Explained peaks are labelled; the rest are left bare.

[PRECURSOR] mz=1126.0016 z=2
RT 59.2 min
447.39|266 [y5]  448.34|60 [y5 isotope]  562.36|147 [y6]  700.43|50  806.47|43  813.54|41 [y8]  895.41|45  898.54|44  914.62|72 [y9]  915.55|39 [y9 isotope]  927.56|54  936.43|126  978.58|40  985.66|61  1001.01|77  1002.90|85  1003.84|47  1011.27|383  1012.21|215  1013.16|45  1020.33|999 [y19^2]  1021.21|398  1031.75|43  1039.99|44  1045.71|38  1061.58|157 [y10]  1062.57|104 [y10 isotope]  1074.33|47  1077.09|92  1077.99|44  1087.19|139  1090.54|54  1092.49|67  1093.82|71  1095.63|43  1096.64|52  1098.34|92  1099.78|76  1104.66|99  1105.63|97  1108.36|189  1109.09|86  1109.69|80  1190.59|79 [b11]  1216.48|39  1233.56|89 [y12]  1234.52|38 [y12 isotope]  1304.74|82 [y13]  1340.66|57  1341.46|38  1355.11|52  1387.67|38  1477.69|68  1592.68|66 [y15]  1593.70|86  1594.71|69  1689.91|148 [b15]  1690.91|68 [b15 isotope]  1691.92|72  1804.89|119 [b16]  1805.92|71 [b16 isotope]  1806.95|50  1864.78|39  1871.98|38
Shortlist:
1. VIPAFMC[+57.0215]QAGDFTNHN[+0.9840]GTGGR 0.85
Elemental formula: C95H143N29O31S2 | Calculated mass: 2249.9946 Da | Backbone bonds with an ion: 9 of 20 | Protein's organism: Mus musculus | Stretches of unproven order: V1-I2, P3-M6, C7-Q8, G10-D11, N14-H15, G17-R21

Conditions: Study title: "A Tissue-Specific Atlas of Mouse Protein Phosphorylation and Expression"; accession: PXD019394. The sample was taken from Mus musculus. The sample: run type: fraction series; material: brain; extract: whole proteome, in-gel tryptic digest; fraction: 11. Proteins were subjected to digestion with trypsin. Which instrument and fragmentation? LTQ Orbitrap and CID. Low-resolution MS/MS; allow 0.5 m/z on fragment masses.